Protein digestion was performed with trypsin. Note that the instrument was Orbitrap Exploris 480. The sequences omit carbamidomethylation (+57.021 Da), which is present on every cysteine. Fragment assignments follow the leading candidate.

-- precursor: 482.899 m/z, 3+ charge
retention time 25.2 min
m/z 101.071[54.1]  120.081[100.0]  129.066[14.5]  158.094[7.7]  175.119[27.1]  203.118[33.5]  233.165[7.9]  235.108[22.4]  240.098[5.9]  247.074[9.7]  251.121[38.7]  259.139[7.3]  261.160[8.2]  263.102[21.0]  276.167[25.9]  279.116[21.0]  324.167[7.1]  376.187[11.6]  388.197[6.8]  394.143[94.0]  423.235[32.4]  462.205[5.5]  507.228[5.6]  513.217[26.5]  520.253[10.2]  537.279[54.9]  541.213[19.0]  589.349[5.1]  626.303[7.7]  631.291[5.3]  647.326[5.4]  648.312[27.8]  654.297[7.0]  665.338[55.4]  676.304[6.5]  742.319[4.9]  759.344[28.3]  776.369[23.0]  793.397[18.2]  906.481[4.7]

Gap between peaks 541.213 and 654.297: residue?
The residue mass of leucine or isoleucine (L/I) is 113.084, which matches the gap of 113.084.

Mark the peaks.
{"y1+": 175.12, "y2+": 276.17, "y3+": 423.24, "y4+": 537.28, "y5+": 665.34, "y6+": 793.40, "y7+": 906.48, "b2+": 279.12, "b3+": 394.14, "b4+": 541.21, "b5+": 654.30, "y1-NH3+": 158.09, "y2-NH3+": 259.14, "y3-H2O++": 203.12, "y4-NH3+": 520.25, "y5-H2O+": 647.33, "y5-NH3+": 648.31, "y5-H2O++": 324.17, "y6-NH3+": 776.37, "y6-H2O++": 388.20, "a2+": 251.12, "a4+": 513.22, "a5+": 626.30, "FL-CO internal": 233.17, "DF-CO internal": 235.11, "MD internal": 247.07, "FL internal": 261.16, "DF internal": 263.10, "DFL internal": 376.19, "MDFL internal": 507.23, "Imm-Q": 101.07, "Imm-F": 120.08}

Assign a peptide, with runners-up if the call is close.
FMDFLQQNFTR
Conf.: 0.99

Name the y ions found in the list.
y1, y2, y3, y4, y5, y6 and y7.